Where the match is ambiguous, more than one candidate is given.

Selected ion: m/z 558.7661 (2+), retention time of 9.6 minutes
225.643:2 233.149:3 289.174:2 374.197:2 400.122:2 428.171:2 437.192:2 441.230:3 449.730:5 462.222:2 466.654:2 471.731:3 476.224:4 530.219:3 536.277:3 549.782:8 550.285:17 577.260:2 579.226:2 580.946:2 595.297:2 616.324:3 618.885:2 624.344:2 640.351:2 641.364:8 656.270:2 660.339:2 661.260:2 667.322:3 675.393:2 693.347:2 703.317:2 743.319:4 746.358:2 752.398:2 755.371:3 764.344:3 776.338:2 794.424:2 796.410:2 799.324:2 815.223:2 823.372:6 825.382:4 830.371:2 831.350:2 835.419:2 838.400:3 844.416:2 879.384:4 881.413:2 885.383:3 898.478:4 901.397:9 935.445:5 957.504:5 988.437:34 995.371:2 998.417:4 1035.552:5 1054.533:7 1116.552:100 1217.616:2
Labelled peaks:
374.20 → b4
549.78 → p-H2O++
579.23 → y4-NH3
660.34 → b6-NH3
743.32 → y5
830.37 → y6
901.40 → y7
935.45 → b8
988.44 → y8
Assignment: KSASFREEY
Posterior probability: 99%
Mods: none
Chemical formula: C49H73N13O17
Mass error: -6.3 ppm
Explained intensity: 20%
Bonds covered: 5 of 8
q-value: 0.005
Species: Homo sapiens

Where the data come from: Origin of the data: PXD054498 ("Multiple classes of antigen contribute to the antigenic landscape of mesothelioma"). organism=Homo sapiens. Conditions of this sample: material: pleural effusion cells; clinical group: epithelioid malignant pleural mesothelioma; extract: HLA class I peptides (W6/32 immunoprecipitation). The experiment did not involve protease digestion of the sample. The mass spectrometer was Bruker Daltonics timsTOF series.